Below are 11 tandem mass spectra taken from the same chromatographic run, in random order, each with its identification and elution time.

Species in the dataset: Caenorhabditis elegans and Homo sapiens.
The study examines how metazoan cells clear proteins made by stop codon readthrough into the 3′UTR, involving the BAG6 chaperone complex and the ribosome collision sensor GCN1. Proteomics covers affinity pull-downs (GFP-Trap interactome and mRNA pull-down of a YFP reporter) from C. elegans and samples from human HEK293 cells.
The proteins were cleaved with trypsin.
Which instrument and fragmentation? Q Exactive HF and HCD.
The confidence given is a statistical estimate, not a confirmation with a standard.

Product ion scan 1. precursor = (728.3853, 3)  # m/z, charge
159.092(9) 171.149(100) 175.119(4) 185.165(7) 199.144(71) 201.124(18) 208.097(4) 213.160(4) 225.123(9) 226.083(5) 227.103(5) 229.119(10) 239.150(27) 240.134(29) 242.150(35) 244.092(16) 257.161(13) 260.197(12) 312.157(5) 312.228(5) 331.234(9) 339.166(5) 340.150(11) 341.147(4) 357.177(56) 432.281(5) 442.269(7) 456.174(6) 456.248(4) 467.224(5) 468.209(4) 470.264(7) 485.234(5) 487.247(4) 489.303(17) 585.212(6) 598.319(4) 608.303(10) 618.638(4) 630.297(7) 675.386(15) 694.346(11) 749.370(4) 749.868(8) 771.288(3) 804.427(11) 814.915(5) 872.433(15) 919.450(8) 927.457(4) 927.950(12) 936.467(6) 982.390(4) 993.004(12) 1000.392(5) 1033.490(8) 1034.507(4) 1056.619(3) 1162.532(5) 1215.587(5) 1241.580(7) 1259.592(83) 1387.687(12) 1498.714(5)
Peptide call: VVLQDIQKPENDEWGTALK
Confidence in the match: 99%
Labelled peaks: 159.092 Imm-W; 171.149 a(2); 185.165 internal VL-CO; 199.144 b(2); 201.124 internal DI-CO; 213.160 internal VL; 227.103 internal PE; 229.119 internal DI; 242.150 internal LQ; 244.092 internal QD; 257.161 internal QK; 260.197 y(2); 312.228 b(3); 331.234 y(3); 341.147 internal PEN; 357.177 internal LQD; 432.281 y(4); 456.174 internal PEND; 456.248 internal VLQD; 470.264 internal LQDI; 485.234 internal QDIQ; 489.303 y(5); 585.212 internal PENDE; 630.297 y(11) 2+; 675.386 y(6); 694.346 y(12) 2+; 749.370 y(13)-H2O 2+; 749.868 y(13)-NH3 2+; 804.427 y(7); 814.915 y(14) 2+; 872.433 y(15) 2+; 919.450 y(8); 927.457 y(16)-H2O 2+; 927.950 y(16)-NH3 2+; 936.467 y(16) 2+; 993.004 y(17) 2+; 1033.490 y(9); 1162.532 y(10); 1241.580 y(11)-H2O; 1259.592 y(11); 1387.687 y(12); 1498.714 y(13)-NH3
Elution time: 111.5 minutes

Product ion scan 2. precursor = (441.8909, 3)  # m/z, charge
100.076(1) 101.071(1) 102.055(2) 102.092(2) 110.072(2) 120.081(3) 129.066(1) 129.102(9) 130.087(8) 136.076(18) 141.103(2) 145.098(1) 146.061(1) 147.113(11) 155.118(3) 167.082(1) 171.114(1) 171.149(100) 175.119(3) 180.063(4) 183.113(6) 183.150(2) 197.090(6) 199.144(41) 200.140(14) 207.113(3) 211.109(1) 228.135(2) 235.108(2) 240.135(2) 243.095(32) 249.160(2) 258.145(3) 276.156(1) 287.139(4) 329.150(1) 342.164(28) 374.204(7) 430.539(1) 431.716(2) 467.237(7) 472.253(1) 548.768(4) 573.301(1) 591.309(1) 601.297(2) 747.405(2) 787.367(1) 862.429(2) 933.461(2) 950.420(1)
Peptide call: NLYADSREVEK
Confidence in the match: 99%
Labelled peaks: 102.055 Imm-E; 129.102 y(1)-H2O; 130.087 y(1)-NH3; 136.076 Imm-Y; 147.113 y(1); 200.140 a(2); 211.109 b(2)-NH3; 228.135 b(2); 258.145 y(2)-H2O; 276.156 y(2); 374.204 y(6) 2+; 431.716 y(7) 2+; 467.237 y(8) 2+; 472.253 internal SREV; 548.768 y(9) 2+; 747.405 y(6); 862.429 y(7); 933.461 y(8)
Elution time: 38.2 minutes

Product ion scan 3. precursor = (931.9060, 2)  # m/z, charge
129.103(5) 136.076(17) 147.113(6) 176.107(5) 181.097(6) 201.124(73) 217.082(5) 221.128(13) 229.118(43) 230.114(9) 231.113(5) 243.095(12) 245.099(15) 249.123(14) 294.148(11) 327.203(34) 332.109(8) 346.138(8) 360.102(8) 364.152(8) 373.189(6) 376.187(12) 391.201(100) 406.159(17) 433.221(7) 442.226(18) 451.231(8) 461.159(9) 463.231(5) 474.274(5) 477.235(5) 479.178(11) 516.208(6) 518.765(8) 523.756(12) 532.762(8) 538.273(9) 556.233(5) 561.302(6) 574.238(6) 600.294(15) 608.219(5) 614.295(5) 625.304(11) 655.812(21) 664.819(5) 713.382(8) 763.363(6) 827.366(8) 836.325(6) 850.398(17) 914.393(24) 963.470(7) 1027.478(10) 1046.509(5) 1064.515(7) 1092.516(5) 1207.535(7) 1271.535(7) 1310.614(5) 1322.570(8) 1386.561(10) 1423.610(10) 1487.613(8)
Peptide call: DIFTDDELSSDSFPM(+15.99)K
Confidence in the match: 99%
Labelled peaks: 129.103 y(1)-H2O; 147.113 y(1); 201.124 a(2); 217.082 internal TD; 221.128 internal FT-CO; 229.118 b(2); 231.113 internal FT-H2O; 249.123 internal FT; 294.148 y(2); 327.203 y(3)-CH4SO; 332.109 internal TDD; 346.138 internal FTD-H2O; 360.102 internal DDE; 364.152 internal FTD; 373.189 y(3)-H2O; 376.187 b(3); 391.201 y(3); 474.274 y(4)-CH4SO; 477.235 b(4); 479.178 internal FTDD; 538.273 y(4); 561.302 y(5)-CH4SO; 625.304 y(5); 763.363 y(7)-CH4SO; 827.366 y(7); 836.325 b(7); 850.398 y(8)-CH4SO; 914.393 y(8); 1027.478 y(9); 1092.516 y(10)-CH4SO; 1271.535 y(11); 1322.570 y(12)-CH4SO; 1487.613 y(13)
Elution time: 128.0 minutes

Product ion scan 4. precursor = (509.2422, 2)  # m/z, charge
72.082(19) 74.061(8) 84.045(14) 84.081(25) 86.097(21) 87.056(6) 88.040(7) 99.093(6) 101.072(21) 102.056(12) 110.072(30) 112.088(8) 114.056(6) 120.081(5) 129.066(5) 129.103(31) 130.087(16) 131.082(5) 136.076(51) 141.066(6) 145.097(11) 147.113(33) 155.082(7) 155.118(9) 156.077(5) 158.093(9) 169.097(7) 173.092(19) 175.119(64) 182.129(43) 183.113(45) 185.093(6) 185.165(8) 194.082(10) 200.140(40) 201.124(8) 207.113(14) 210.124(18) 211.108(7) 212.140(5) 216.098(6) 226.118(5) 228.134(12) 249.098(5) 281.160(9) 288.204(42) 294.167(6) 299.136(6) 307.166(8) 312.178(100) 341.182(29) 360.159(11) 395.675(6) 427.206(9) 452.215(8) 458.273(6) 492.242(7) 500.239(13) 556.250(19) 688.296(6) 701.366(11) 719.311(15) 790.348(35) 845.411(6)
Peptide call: QVAYEDHR
Confidence in the match: 99%
Labelled peaks: 72.082 Imm-V; 84.045 Imm-E-H2O; 88.040 Imm-D; 101.072 a(1); 102.056 Imm-E; 110.072 Imm-H; 112.088 Imm-R-NH3; 136.076 Imm-Y; 158.093 y(1)-NH3; 175.119 y(1); 200.140 a(2); 210.124 b(2)-H2O; 211.108 b(2)-NH3; 228.134 b(2); 281.160 b(3)-H2O; 294.167 y(2)-H2O; 312.178 y(2); 360.159 y(5) 2+; 395.675 y(6) 2+; 427.206 y(3); 500.239 precursor-H2O 2+; 556.250 y(4); 688.296 b(6)-H2O; 719.311 y(5); 790.348 y(6)
Elution time: 14.1 minutes

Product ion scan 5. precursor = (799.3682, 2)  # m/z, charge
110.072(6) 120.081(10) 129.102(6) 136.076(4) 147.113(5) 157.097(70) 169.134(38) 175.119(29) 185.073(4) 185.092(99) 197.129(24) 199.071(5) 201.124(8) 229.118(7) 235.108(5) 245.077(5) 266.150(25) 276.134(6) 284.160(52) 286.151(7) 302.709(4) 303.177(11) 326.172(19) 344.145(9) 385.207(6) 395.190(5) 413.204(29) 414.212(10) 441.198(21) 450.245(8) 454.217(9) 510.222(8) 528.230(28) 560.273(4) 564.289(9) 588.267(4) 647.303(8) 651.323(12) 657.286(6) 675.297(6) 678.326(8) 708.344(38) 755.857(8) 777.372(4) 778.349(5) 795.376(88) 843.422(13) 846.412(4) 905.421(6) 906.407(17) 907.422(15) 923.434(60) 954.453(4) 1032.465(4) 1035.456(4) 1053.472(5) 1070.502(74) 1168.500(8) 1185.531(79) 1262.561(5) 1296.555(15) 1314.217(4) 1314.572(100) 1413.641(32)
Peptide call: SPVEDFQSGSNFQR
Confidence in the match: 99%
Labelled peaks: 120.081 Imm-F; 157.097 a(2); 169.134 internal PV-CO; 175.119 y(1); 185.092 b(2); 197.129 internal PV; 201.124 internal VE-CO; 229.118 internal VE; 245.077 internal ED; 266.150 b(3)-H2O; 276.134 internal FQ; 284.160 b(3); 286.151 y(2)-NH3; 303.177 y(2); 326.172 internal PVE; 344.145 internal VED; 385.207 a(4); 395.190 b(4)-H2O; 413.204 b(4); 441.198 internal PVED; 450.245 y(3); 510.222 b(5)-H2O; 528.230 b(5); 564.289 y(4); 588.267 internal PVEDF; 647.303 a(6); 651.323 y(5); 657.286 b(6)-H2O; 675.297 b(6); 708.344 y(6); 755.857 y(13) 2+; 777.372 y(7)-H2O; 778.349 y(7)-NH3; 795.376 y(7); 905.421 y(8)-H2O; 906.407 y(8)-NH3; 923.434 y(8); 1053.472 y(9)-NH3; 1070.502 y(9); 1168.500 y(10)-NH3; 1185.531 y(10); 1296.555 y(11)-H2O; 1314.572 y(11); 1413.641 y(12)
Elution time: 75.9 minutes

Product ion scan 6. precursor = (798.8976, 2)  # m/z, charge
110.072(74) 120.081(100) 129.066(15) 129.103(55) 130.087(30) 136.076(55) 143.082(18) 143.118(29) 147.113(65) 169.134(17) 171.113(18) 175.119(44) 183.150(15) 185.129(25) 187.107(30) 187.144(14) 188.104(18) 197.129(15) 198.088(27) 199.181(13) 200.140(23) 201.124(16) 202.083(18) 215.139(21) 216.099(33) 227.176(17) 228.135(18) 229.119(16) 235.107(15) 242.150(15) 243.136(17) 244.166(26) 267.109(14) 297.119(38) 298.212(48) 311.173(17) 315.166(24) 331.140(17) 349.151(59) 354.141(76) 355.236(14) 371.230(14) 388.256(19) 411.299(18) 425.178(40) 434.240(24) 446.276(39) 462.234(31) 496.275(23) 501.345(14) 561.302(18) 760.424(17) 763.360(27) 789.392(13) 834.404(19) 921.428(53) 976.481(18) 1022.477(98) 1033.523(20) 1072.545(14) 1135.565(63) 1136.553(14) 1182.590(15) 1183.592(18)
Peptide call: FSNLLTSASDDGTIR
Confidence in the match: 99%
Labelled peaks: 120.081 Imm-F; 175.119 y(1); 235.107 b(2); 315.166 internal SNL; 331.140 b(3)-H2O; 349.151 b(3); 434.240 a(4); 446.276 y(4); 462.234 b(4); 561.302 y(5); 763.360 y(7); 834.404 y(8); 921.428 y(9); 1022.477 y(10); 1135.565 y(11)
Elution time: 105.8 minutes

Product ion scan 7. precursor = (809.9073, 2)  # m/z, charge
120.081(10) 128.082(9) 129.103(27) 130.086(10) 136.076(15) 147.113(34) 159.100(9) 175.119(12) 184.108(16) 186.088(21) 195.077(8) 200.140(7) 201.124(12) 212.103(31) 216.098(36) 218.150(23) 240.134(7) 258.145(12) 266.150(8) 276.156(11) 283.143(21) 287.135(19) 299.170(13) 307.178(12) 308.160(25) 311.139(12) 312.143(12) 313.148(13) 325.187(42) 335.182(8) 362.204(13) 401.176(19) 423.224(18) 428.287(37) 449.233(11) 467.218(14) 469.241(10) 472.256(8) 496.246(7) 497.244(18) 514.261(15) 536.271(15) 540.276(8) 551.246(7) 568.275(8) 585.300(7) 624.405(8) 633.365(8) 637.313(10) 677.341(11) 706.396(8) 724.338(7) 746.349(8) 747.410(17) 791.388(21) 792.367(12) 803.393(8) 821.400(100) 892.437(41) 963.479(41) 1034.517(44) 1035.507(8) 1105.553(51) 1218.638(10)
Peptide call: TNANLAAAAPSTSSGASK
Confidence in the match: 95%
Labelled peaks: 129.103 y(1)-H2O; 130.086 y(1)-NH3; 147.113 y(1); 186.088 internal NA; 216.098 b(2); 240.134 internal AAP; 287.135 b(3); 299.170 internal ANL; 362.204 y(4); 401.176 b(4); 449.233 y(5); 496.246 b(5)-H2O; 497.244 b(5)-NH3; 514.261 b(5); 536.271 y(6); 568.275 b(6)-NH3; 585.300 b(6); 637.313 y(7); 724.338 y(8); 803.393 y(9)-H2O; 821.400 y(9); 892.437 y(10); 963.479 y(11); 1034.517 y(12); 1105.553 y(13); 1218.638 y(14)
Elution time: 45.5 minutes

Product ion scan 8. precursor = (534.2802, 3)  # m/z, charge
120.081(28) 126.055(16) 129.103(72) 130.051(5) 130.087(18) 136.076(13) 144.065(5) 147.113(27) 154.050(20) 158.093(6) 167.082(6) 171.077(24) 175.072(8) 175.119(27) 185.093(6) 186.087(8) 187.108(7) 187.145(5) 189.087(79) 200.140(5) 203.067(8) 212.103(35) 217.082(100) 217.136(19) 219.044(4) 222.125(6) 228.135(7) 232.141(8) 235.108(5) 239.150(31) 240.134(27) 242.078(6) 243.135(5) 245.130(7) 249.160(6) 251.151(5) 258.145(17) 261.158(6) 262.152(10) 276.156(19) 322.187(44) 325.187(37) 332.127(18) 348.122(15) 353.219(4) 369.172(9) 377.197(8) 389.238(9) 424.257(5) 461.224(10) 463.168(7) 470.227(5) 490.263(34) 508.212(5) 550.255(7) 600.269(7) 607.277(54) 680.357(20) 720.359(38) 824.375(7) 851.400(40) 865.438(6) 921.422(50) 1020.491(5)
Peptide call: QKPNLVPSHYDFR
Confidence in the match: 99%
Labelled peaks: 120.081 Imm-F; 136.076 Imm-Y; 158.093 y(1)-NH3; 175.119 y(1); 239.150 b(2)-H2O; 240.134 b(2)-NH3; 322.187 y(2); 325.187 internal PNL; 369.172 y(5) 2+; 389.238 b(7) 2+; 424.257 internal PNLV; 824.375 y(6); 921.422 y(7); 1020.491 y(8)
Elution time: 68.9 minutes

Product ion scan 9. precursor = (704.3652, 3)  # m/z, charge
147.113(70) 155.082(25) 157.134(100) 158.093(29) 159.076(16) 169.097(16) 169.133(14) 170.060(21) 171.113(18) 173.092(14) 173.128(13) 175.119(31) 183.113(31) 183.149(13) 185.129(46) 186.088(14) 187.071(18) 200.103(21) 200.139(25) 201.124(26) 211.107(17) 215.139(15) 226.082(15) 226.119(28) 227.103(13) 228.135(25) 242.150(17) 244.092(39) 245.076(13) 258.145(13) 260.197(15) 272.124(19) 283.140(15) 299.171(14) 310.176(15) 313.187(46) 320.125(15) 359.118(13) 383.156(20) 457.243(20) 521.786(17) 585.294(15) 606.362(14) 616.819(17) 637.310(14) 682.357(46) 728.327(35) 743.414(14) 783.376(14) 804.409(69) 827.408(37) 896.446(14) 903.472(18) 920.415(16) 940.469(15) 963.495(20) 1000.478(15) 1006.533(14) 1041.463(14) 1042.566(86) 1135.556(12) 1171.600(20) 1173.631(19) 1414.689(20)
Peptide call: AIQVDGINEEPTTHAQFLK
Confidence in the match: 99%
Labelled peaks: 147.113 y(1); 157.134 a(2); 185.129 b(2); 260.197 y(2); 272.124 internal VDG; 313.187 b(3); 521.786 y(9) 2+; 606.362 y(5); 743.414 y(6); 940.469 b(9); 1042.566 y(9); 1171.600 y(10); 1414.689 y(12)
Elution time: 104.3 minutes

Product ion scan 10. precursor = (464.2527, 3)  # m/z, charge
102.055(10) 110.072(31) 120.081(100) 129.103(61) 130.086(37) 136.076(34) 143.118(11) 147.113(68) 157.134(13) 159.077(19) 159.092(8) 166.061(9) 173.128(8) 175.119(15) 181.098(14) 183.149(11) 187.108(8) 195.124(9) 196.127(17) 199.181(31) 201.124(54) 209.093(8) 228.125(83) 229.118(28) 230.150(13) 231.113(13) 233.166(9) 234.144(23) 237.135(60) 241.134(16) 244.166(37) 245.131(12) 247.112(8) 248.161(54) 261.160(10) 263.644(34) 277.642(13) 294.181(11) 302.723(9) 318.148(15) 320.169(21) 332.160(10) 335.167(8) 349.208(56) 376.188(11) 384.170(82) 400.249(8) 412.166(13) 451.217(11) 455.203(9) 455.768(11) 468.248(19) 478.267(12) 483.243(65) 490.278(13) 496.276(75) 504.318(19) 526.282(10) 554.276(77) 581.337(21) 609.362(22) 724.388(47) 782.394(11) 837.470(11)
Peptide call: VHM(+15.99)VAIDIFTTK
Confidence in the match: 99%
Labelled peaks: 110.072 Imm-H; 120.081 Imm-F; 129.103 y(1)-H2O; 130.086 y(1)-NH3; 147.113 y(1); 201.124 internal ID-CO; 229.118 internal ID; 230.150 y(2)-H2O; 233.166 internal IF-CO; 237.135 b(2); 247.112 internal M(+15.99)V; 248.161 y(2); 261.160 internal IF; 277.642 b(5) 2+; 318.148 internal M(+15.99)VA; 320.169 b(3)-CH4SO; 349.208 y(3); 376.188 internal DIF; 384.170 b(3); 478.267 y(4)-H2O; 483.243 b(4); 490.278 b(5)-CH4SO; 496.276 y(4); 526.282 a(5); 554.276 b(5); 609.362 y(5); 724.388 y(6); 782.394 b(7); 837.470 y(7)
Elution time: 102.4 minutes

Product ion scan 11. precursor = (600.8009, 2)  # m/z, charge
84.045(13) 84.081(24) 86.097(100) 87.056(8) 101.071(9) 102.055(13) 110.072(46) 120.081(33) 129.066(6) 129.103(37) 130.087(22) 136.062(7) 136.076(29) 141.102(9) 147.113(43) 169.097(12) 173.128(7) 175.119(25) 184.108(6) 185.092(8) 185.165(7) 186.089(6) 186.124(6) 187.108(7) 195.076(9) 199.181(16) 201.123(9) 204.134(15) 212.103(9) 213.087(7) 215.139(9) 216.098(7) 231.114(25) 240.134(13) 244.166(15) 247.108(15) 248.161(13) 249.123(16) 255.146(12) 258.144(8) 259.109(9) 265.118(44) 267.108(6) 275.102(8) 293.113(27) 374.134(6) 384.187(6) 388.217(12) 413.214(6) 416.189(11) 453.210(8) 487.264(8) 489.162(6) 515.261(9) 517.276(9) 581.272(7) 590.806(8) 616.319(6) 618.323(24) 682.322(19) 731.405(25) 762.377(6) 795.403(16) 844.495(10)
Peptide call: EYILTTM(+15.99)SAR
Confidence in the match: 99%
Labelled peaks: 84.045 Imm-E-H2O; 86.097 Imm-L/I; 102.055 a(1); 136.076 Imm-Y; 175.119 y(1); 265.118 a(2); 275.102 b(2)-H2O; 293.113 b(2); 517.276 y(5)-CH4SO; 581.272 y(5); 618.323 y(6)-CH4SO; 682.322 y(6); 731.405 y(7)-CH4SO; 795.403 y(7); 844.495 y(8)-CH4SO
Elution time: 64.3 minutes